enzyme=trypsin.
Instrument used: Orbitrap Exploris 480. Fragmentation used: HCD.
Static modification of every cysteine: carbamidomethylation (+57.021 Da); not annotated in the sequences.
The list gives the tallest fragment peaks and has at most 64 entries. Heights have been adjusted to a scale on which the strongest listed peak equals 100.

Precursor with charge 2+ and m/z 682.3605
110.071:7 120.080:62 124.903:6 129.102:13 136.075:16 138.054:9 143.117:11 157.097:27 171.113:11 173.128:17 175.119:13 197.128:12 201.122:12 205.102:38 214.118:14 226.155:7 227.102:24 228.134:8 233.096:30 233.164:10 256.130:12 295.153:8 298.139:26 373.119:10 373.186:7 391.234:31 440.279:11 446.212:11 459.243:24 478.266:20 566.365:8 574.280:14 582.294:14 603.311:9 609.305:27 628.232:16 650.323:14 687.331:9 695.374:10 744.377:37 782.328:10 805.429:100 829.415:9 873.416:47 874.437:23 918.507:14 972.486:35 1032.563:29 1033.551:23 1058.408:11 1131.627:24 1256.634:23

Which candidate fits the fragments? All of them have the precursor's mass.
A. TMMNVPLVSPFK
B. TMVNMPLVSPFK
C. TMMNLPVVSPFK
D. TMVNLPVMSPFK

D = TMVNLPVMSPFK. Tally of matched b and y ions: 4 for A, 7 for B, 4 for C and 9 for D.

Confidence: secure, 99%
Assigned peaks:
* 391.23 = y3
* 478.27 = y4
* 609.31 = y5
* 805.43 = y7
* 918.51 = y8
* 1032.56 = y9
* 1131.63 = y10
* 233.10 = b2
* 446.21 = b4
* 129.10 = y1-H2O
* 205.10 = a2
* 120.08 = imm F